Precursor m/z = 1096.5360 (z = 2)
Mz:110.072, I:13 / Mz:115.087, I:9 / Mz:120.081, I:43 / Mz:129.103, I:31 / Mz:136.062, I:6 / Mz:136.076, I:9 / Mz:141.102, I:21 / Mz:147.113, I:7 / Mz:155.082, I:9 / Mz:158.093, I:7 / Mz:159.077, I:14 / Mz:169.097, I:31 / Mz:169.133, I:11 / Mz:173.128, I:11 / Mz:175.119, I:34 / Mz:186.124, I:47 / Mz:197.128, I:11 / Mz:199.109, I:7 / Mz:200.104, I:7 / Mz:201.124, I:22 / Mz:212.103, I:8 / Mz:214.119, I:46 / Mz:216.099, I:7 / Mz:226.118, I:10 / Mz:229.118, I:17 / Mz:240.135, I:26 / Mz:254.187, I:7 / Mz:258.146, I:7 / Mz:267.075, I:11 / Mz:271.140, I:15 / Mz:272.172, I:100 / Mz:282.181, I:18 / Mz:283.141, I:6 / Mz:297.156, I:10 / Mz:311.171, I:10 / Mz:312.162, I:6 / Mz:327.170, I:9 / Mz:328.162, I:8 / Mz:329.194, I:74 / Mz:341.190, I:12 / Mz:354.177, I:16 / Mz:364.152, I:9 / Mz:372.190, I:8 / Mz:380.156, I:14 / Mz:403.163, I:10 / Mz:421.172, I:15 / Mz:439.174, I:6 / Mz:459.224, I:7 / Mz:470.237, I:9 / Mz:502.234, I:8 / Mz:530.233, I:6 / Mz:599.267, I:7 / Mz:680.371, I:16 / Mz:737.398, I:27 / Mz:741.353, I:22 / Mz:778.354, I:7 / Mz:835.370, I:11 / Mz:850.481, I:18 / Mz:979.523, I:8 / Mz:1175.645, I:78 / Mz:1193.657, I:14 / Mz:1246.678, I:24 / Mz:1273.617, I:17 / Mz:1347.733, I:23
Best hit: NVGTFDLTAPVELGPLES[Phospho]PR
Probability: 99%
PTMs: phosphorylation on S18; Error: +0.6 ppm; Matched intensity: 68%; Bond coverage: 9 of 19; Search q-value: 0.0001; Protein: PAP2 domain-containing protein (NCU05941, V5IL37); Position in protein: 325-344; Organism: Neurospora crassa; Precursor neutral mass: 2191.057 Da
Interpreted peaks: 120.081 = imm. F | 141.102 = int. AP-CO | 155.082 = int. GP | 158.093 = y(1)-NH3 | 159.077 = int. GT | 169.097 = int. AP | 169.133 = int. PV-CO | 175.119 = y(1) | 186.124 = a(2) | 197.128 = int. PV | 201.124 = int. DL-CO | 214.119 = b(2) | 229.118 = int. DL | 240.135 = int. VGT-H2O | 258.146 = int. VGT | 271.140 = b(3) | 272.172 = y(2) | 341.190 = y(3)-H3PO4 | 354.177 = b(4)-H2O | 364.152 = int. TFD | 372.190 = b(4) | 421.172 = int. GTFD | 439.174 = y(3) | 470.237 = y(4)-H3PO4 | 502.234 = b(5)-NH3 | 680.371 = y(6)-H3PO4 | 737.398 = y(7)-H3PO4 | 778.354 = y(6) | 835.370 = y(7) | 850.481 = y(8)-H3PO4 | 979.523 = y(9)-H3PO4 | 1175.645 = y(11)-H3PO4 | 1246.678 = y(12)-H3PO4 | 1273.617 = y(11) | 1347.733 = y(13)-H3PO4

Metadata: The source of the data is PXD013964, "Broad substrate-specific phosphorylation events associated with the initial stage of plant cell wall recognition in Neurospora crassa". The sample originates from Neurospora crassa. The proteins had been digested by trypsin. Instrument | Q Exactive.